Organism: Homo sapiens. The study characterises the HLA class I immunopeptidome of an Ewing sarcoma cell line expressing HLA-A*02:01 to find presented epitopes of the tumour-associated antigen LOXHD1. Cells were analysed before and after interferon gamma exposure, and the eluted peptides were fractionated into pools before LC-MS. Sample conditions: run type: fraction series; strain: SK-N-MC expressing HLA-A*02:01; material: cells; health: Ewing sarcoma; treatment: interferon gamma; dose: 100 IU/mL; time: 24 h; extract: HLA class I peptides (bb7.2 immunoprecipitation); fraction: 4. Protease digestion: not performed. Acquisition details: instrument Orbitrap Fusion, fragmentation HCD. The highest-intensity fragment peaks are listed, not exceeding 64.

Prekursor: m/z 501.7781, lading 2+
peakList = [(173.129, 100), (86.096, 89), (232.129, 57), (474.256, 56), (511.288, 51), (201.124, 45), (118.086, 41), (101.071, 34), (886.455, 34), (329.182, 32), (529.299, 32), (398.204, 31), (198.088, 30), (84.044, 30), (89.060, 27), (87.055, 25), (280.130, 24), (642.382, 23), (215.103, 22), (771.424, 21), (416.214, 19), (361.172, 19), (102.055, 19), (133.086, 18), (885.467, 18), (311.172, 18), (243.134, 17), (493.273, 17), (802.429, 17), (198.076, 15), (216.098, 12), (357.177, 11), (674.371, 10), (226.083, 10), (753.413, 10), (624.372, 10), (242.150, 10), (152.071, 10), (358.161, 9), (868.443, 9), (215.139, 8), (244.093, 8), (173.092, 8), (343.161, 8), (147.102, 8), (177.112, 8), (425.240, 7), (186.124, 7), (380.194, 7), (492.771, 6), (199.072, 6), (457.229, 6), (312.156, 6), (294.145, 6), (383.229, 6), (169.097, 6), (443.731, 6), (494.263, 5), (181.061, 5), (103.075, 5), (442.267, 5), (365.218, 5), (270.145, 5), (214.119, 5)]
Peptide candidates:
1. SLQSILENV: 99%
Modifications: none | Formula: C43H75N11O16 | Theoretical neutral mass: 1001.5393 Da | Mass error: +2.3 ppm | Intensity explained: 79% | Bond coverage: 7 of 8 | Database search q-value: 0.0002 | Protein match: Serine/threonine-protein kinase SMG1 (SMG1, Q96Q15) | Protein's organism: Homo sapiens | Precursor neutral mass: 1001.542 Da | Order taken from the database: S1-L2
Explained peaks: a2 at 173.13, L/I immonium at 86.10, y2 at 232.13, y4 at 474.26, b5-H2O at 511.29, b2 at 201.12, y1 at 118.09, Q immonium at 101.07, b3 at 329.18, b5 at 529.30, b4-H2O at 398.20, int QS-H2O at 198.09, E-H2O immonium at 84.04, N immonium at 87.06, b6 at 642.38, y2-NH3 at 215.10, b7 at 771.42, b4 at 416.21, y3 at 361.17, E immonium at 102.06, b8 at 885.47, b3-H2O at 311.17, int LE at 243.13, y7 at 802.43, int QS at 216.10, int LEN at 357.18, y6 at 674.37, int EN-H2O at 226.08, b7-H2O at 753.41, b6-H2O at 624.37, int LQ at 242.15, b8-NH3 at 868.44, int LE-CO at 215.14, int EN at 244.09, y3-H2O at 343.16, parent-H2O++ at 492.77, y4-NH3 at 457.23, b3-NH3 at 312.16, int LQSI at 442.27, y2-H2O at 214.12